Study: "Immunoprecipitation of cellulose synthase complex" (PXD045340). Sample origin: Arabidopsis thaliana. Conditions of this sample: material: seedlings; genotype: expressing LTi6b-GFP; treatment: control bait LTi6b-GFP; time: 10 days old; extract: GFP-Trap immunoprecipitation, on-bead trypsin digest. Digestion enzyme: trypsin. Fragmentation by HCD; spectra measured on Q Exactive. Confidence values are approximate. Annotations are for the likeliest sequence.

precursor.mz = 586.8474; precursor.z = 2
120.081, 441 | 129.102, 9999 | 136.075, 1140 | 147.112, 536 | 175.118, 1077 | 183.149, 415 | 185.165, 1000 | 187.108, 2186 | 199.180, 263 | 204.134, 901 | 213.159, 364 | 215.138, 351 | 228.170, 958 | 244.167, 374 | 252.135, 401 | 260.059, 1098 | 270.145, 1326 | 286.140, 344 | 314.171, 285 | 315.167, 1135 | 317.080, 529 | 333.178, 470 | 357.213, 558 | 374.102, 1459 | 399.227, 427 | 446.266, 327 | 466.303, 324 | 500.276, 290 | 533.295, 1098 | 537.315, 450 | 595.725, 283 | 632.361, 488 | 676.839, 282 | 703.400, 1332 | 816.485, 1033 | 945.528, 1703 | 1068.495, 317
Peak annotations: 147.112 -> y1; 204.134 -> y2; 333.178 -> y3; 446.266 -> y4; 533.295 -> y5; 632.361 -> y6; 703.400 -> y7; 816.485 -> y8; 945.528 -> y9; 537.315 -> y10 2+; 228.170 -> b2; 357.213 -> b3; 129.102 -> y1-H2O; 187.108 -> y2-NH3; 315.167 -> y3-H2O; 314.171 -> ELA internal
Matches:
1) VKELAVSIEGK 99%
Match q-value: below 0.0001
Protein match: T-complex protein 1 subunit eta (CCT7, Q9SF16)
Position in protein: 139-149
Taxon: Arabidopsis thaliana
Order taken from the database: none